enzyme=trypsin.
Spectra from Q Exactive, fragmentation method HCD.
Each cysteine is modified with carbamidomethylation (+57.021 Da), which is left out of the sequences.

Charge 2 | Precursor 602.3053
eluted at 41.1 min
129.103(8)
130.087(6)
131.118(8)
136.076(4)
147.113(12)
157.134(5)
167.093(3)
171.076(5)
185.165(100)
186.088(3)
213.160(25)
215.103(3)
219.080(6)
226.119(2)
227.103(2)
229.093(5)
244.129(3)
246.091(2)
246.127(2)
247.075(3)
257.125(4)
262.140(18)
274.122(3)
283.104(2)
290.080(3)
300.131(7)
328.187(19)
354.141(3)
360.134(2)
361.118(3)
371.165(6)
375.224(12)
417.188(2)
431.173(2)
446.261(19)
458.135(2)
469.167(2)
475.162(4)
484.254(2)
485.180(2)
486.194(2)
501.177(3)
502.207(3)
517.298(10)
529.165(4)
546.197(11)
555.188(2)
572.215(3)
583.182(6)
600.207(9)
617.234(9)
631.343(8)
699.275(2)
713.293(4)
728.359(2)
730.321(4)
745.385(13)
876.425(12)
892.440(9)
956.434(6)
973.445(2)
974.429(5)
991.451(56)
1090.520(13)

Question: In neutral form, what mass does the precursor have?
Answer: It comes to 1202.596 Da, via (m/z − 1.00728) × 2.

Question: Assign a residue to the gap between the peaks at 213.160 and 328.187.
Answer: The peaks are 115.027 apart, matching aspartate (D) with residue mass 115.027.

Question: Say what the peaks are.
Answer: y1-H2O+ = 129.103, y1-NH3+ = 130.087, y1+ = 147.113, a2+ = 185.165, internal NA = 186.088, b2+ = 213.160, internal VD = 215.103, internal DM-CO = 219.080, internal NN = 229.093, y2-H2O+ = 244.129, internal MN = 246.091, internal DM = 247.075, internal NAA = 257.125, y2+ = 262.140, internal NNA = 300.131, b3+ = 328.187, internal MNN = 360.134, internal DMN = 361.118, internal NNAA = 371.165, y3+ = 375.224, internal MNNA = 431.173, y4+ = 446.261, internal DMNN = 475.162, y5+ = 517.298, y6+ = 631.343, y7-NH3+ = 728.359, y7+ = 745.385, y8+ = 876.425, y9-H2O+ = 973.445, y9-NH3+ = 974.429, y9+ = 991.451, y10+ = 1090.520

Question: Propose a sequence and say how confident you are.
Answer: IVDMNNAAIDK (0.99)

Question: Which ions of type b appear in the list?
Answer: b2 and b3.

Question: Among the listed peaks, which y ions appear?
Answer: y1, y2, y3, y4, y5, y6, y7, y8, y9 and y10.